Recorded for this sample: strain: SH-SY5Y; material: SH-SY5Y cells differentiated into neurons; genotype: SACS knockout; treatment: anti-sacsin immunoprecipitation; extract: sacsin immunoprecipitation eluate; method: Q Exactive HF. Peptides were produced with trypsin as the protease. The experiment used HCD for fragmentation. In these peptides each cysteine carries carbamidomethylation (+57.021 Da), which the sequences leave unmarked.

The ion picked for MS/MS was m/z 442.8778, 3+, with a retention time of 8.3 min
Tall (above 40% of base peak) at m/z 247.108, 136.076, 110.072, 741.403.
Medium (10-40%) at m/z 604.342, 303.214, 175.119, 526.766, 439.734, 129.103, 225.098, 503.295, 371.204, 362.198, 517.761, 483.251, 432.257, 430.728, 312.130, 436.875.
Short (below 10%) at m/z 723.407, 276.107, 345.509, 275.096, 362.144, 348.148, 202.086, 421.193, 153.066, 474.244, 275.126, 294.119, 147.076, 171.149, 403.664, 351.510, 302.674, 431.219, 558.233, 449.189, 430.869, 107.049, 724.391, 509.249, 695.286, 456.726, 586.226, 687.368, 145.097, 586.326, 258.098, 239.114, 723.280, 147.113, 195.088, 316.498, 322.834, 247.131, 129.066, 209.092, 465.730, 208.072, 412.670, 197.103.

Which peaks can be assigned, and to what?
247.108 a2
136.076 imm Y
110.072 imm H
741.403 y6
604.342 y5
303.214 y2
175.119 y1
526.766 y9++
439.734 y7++
225.098 int SH
503.295 y4
371.204 y6++
362.198 y6-H2O++
517.761 y9-H2O++
483.251 y8++
432.257 y3
430.728 y7-H2O++
312.130 int SSH
436.875 p-H2O+++
362.144 b6++
474.244 y8-H2O++
275.126 int HH
294.119 int SSH-H2O
403.664 b7-H2O++
351.510 y9+++
302.674 y5++
431.219 y7-NH3++
558.233 a5
449.189 int SSHH
695.286 a6
586.226 b5
586.326 y5-H2O
239.114 int HT
723.280 b6
247.131 int HH-CO
412.670 b7++
197.103 int SH-CO

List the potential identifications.
(pyro)-QYSSHHTAEKR 99%